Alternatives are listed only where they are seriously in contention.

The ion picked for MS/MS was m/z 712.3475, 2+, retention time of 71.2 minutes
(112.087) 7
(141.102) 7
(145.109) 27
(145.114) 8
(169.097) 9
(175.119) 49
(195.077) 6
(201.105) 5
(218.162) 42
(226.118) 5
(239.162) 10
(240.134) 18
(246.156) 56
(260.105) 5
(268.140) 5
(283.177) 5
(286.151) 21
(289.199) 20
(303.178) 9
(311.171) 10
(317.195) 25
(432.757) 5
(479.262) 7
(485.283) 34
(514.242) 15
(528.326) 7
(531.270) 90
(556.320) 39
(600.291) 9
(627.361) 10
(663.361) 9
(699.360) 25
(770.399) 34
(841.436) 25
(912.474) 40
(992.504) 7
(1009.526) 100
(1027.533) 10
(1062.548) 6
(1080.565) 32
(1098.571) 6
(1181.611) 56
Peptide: [iTRAQ4plex]-TAPAAAVS[Phospho]PMQR (prob. 0.99)
Error: -0.6 ppm | Cleavages seen: 8 of 11 | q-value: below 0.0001 | Protein: Cytospin-B (Specc1, Q5SXY1) | Neutral mass: 1422.680 Da | Stretches of unproven order: P3-A4, V7-S8, P9-M10
Peak labels: 112.087: Imm-R-NH3; 141.102: internal-AP-CO; 145.109: intact tag; 169.097: internal-AP; 175.119: y1+; 218.162: a1+; 240.134: internal-APA; 246.156: b1+; 260.105: internal-MQ; 286.151: y2-NH3+; 289.199: a2+; 303.178: y2+; 311.171: internal-APAA; 317.195: b2+; 485.283: b4+; 514.242: y4-NH3+; 528.326: a5+; 531.270: y4+; 556.320: b5+; 600.291: y5-H3PO4+; 627.361: b6+; 663.361: prec-H3PO4++; 699.360: y6-H3PO4+; 770.399: y7-H3PO4+; 841.436: y8-H3PO4+; 912.474: y9-H3PO4+; 1009.526: y10-H3PO4+; 1080.565: y11-H3PO4+

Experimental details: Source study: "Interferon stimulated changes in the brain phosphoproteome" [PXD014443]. Species: Mus musculus. Sample details: material: primary astrocytes; extract: singly phosphorylated peptides; fraction: 2. The sample was digested using trypsin. The mass spectrometer used for acquisition was Q Exactive.